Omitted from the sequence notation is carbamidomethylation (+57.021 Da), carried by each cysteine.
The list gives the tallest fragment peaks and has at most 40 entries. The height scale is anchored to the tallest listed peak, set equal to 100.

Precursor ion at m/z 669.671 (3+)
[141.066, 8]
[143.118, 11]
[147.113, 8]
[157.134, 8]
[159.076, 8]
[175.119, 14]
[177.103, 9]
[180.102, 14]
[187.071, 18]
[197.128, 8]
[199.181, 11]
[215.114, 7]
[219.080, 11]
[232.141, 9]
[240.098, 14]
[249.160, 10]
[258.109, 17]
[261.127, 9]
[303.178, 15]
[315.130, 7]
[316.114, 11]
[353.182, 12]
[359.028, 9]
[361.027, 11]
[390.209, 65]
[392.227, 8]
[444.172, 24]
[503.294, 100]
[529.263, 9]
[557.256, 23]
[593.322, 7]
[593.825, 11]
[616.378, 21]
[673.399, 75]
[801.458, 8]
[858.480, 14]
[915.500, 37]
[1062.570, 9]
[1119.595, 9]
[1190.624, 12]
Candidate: ADQ(deam)QIIM(ox)AGFGGQGILSAGR
Assignment confidence: 55%
Also possible: ADQQ(deam)IIM(ox)AGFGGQGILSAGR, 40%
Same sequence; the site is what is uncertain.
Organism: Acetivibrio thermocellus
Labelled peaks for the leading candidate: 175.119: y1 | 232.141: y2 | 303.178: y3 | 390.209: y4 | 503.294: y5 | 616.378: y6 | 673.399: y7 | 801.458: y8 | 858.480: y9 | 915.500: y10 | 1062.570: y11 | 1119.595: y12 | 1190.624: y13 | 187.071: b2 | 316.114: b3 | 444.172: b4 | 557.256: b5 | 215.114: y2-NH3 | 392.227: y8-H2O++ | 159.076: a2 | 529.263: a5 | 219.080: int M(ox)A | 258.109: int Q(deam)Q | 261.127: int IM(ox)

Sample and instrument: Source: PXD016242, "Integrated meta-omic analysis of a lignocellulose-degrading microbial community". Sample conditions: organism: SEM1b microbial consortium (Ruminiclostridium thermocellum, Coprothermobacter proteolyticus, Methanothermobacter thermautotrophicus and others); material: cells from culture; medium: spruce cellulose medium; time: 13 h. Cleaved with trypsin. Precursors were fragmented using HCD; instrument: Q Exactive.